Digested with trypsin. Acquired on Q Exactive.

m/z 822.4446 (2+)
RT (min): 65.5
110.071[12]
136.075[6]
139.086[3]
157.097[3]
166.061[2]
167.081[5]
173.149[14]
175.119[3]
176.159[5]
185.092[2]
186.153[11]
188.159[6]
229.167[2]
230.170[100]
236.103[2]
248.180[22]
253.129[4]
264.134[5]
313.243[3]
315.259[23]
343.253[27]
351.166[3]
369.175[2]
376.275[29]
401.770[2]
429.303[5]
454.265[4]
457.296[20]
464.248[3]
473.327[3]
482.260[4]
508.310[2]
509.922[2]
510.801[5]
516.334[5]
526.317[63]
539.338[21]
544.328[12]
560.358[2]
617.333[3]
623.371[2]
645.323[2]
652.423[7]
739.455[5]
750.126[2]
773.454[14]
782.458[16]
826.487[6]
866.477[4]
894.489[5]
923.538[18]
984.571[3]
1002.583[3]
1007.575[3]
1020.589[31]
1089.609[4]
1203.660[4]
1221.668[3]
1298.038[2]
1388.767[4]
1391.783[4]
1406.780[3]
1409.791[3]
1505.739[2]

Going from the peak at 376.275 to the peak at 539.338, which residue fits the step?
That is a gap of 163.063, so it matches tyrosine (Y) (residue mass 163.063).

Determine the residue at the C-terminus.
K, lysine.

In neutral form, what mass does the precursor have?
The neutral mass is 1642.875 Da, from (m/z − 1.00728) × 2.

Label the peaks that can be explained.
136.075 Imm-Y
157.097 internal PS-CO
167.081 internal PS-H2O
185.092 internal PS
230.170 whole tag
315.259 a1
343.253 b1
369.175 internal PPSS
376.275 y1
429.303 a2
457.296 b2
482.260 internal PPSSI
510.801 y7 2+
526.317 b3-H3PO4
539.338 y2
623.371 b4-H3PO4
645.323 internal PPSSIY
652.423 y3
739.455 y4
773.454 precursor-H3PO4 2+
826.487 y5
894.489 b7-H3PO4
923.538 y6
1002.583 y7-H2O
1007.575 b8-H3PO4
1020.589 y7
1089.609 y8-H3PO4
1203.660 y9-H3PO4

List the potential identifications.
(tmt)-LNS(ph)PPSSIYK(tmt), almost certain

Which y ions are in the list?
y1, y2, y3, y4, y5, y6 and y7.

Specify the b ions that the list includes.
b1 and b2.

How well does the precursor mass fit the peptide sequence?
The mass error is +0.6 ppm, as the calculated m/z is 822.4441.